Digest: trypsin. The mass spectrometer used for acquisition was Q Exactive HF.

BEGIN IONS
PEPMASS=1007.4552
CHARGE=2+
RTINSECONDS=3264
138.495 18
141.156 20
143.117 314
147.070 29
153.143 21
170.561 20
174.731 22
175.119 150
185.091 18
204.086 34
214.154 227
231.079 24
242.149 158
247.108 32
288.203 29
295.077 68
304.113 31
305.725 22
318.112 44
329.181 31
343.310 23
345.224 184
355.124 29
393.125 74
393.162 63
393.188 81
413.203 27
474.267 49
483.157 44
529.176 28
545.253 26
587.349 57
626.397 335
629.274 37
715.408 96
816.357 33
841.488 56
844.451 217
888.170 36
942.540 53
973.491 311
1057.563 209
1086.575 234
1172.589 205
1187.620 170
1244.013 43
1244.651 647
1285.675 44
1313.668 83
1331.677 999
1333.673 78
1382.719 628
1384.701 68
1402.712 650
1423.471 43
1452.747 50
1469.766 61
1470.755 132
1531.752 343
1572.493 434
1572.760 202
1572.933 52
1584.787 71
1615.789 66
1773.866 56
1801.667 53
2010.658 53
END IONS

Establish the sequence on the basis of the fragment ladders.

Taking the precursor at m/z 1007.4552 with its charge of 2+, we get a neutral mass of 2012.896 Da.

For the y series, read from the C-terminus and start from water plus a proton (19.018):
y1 175.119: +156.101 = R
y2 288.203: +113.084 = L/I
y3 345.224: +57.021 = G
y4 474.267: +129.043 = E
y5 587.349: +113.082 = L/I
y6 715.408: +128.059 = Q
y7 844.451: +129.043 = E
y8 973.491: +129.040 = E
y9 1086.575: +113.084 = L/I
y10 1187.620: +101.045 = T
y11 1244.651: +57.031 = G
y12 1331.677: +87.026 = S
y13 1402.712: +71.035 = A
y14 1531.752: +129.040 = E
Last y ion to MH+: 482.15 = a stretch of undetermined residues

The steps fix {482.15}EASGTLEEQLEGLR, where a mass stands for residues that they leave open. I and L are not distinguished.

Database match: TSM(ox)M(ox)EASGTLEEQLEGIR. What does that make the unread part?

- TSM(ox)M(ox): calculated 482.151, observed 482.15
Total: 2012.903 Da calculated, 2012.896 Da from the precursor.

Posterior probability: 99%
Labelled peaks: y12 at 1331.677, y13 at 1402.712, y11 at 1244.651, y14 at 1531.752, y8 at 973.491, y9 at 1086.575, int(QL-28) at 214.154, y7 at 844.451, y3 at 345.224, y10 at 1187.620, int(QL) at 242.149, y1 at 175.119, y6 at 715.408, y12-18 at 1313.668, int(M(ox)M(ox)) at 295.077, y13-18 at 1384.701, y5 at 587.349, y4 at 474.267, b3-18 at 318.112, b4 at 483.157, y2 at 288.203